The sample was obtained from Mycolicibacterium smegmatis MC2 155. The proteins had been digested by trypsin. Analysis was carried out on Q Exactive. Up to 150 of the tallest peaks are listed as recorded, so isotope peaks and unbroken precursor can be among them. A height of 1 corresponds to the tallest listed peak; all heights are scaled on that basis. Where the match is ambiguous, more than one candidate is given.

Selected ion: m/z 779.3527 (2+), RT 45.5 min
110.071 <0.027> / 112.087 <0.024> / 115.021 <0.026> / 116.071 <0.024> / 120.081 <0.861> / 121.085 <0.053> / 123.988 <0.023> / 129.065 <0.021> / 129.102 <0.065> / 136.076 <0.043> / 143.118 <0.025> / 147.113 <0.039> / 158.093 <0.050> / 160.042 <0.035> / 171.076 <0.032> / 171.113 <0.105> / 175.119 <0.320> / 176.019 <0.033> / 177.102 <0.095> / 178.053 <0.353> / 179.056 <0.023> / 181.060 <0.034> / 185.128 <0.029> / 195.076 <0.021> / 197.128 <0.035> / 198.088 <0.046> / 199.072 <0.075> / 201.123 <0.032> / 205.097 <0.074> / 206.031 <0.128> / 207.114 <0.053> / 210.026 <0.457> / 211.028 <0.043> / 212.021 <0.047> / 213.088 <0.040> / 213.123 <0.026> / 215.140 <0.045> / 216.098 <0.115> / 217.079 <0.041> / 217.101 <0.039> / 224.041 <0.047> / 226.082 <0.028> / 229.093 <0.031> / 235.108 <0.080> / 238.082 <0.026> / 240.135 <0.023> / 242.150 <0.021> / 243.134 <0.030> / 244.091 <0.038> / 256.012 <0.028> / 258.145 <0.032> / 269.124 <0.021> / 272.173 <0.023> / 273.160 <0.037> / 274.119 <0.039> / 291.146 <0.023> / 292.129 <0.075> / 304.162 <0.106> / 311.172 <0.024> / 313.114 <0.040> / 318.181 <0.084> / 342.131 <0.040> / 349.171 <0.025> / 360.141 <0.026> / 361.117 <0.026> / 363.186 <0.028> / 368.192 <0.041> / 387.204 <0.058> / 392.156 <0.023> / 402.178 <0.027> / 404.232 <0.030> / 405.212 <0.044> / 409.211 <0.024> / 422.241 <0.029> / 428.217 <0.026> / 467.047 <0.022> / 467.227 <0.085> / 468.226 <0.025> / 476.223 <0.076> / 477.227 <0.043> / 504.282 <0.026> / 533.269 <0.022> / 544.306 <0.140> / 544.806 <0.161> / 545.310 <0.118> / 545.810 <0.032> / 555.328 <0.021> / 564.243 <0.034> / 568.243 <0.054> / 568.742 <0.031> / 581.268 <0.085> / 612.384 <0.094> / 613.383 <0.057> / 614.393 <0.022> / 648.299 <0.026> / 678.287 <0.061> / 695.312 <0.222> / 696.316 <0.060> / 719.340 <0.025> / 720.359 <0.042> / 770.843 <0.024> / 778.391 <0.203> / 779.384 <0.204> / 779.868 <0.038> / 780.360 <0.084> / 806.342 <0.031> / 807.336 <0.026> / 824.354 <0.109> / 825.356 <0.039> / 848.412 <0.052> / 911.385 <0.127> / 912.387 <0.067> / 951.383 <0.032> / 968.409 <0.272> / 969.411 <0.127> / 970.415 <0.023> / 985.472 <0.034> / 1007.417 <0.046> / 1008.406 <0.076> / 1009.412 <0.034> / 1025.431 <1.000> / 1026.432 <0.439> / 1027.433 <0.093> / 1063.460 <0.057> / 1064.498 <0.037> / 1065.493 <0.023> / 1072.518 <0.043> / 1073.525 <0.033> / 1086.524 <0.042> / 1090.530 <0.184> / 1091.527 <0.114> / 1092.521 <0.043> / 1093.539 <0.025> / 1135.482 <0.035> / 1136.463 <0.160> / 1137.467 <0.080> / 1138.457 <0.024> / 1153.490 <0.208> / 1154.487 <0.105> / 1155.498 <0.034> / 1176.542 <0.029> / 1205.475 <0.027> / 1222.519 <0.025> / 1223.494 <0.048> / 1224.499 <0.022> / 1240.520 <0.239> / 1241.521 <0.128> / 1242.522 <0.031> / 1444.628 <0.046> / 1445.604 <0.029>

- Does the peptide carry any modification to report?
  No, there is none to report.

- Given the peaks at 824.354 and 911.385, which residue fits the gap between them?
  The peaks are 87.031 apart, matching serine (S) with residue mass 87.032.

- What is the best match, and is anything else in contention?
  LGFSQGGSENNYER (99%)

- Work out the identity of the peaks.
  immonium R-NH3 at 112.087; immonium F at 120.081; immonium F isotope at 121.085; immonium Y at 136.076; a2 at 143.118; y1-NH3 at 158.093; b2 at 171.113; y1 at 175.119; GF-CO internal at 177.102; SQ-H2O internal at 198.088; GF internal at 205.097; FS-CO internal at 207.114; SQ internal at 216.098; SQ internal isotope at 217.101; EN-H2O internal at 226.082; NN internal at 229.093; FS internal at 235.108; EN internal at 244.091; GFS-H2O internal at 274.119; GFS internal at 292.129; y2 at 304.162; b3 at 318.181; b4-H2O at 387.204; NNY internal at 392.156; b4 at 405.212; y3 at 467.227; y3 isotope at 468.226; b5 at 533.269; y4-NH3 at 564.243; y10-H2O^2 at 568.243; y10-H2O^2 isotope at 568.742; y4 at 581.268; y5-NH3 at 678.287; y5 at 695.312; y5 isotope at 696.316; precursor-NH3^2 at 770.843; y6-H2O at 806.342; y6 at 824.354; y6 isotope at 825.356; y7 at 911.385; y7 isotope at 912.387; y8-NH3 at 951.383; y8 at 968.409; y8 isotope at 969.411; y8 2nd isotope at 970.415; y9-H2O at 1007.417; y9-NH3 at 1008.406; y9-NH3 isotope at 1009.412; y9 at 1025.431; y9 isotope at 1026.432; y9 2nd isotope at 1027.433; y10-H2O at 1135.482; y10-NH3 at 1136.463; y10-NH3 isotope at 1137.467; y10 at 1153.490; y10 isotope at 1154.487; y10 2nd isotope at 1155.498; y11-H2O at 1222.519; y11-NH3 at 1223.494; y11-NH3 isotope at 1224.499; y11 at 1240.520; y11 isotope at 1241.521; y11 2nd isotope at 1242.522

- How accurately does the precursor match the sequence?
  Against the calculated m/z of 779.3501, the error is +3.4 ppm.

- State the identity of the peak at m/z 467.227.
  The peak at m/z 467.227 is y3: the last 3 residues (YER), charge 1+.

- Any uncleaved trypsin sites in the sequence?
  The peptide contains none.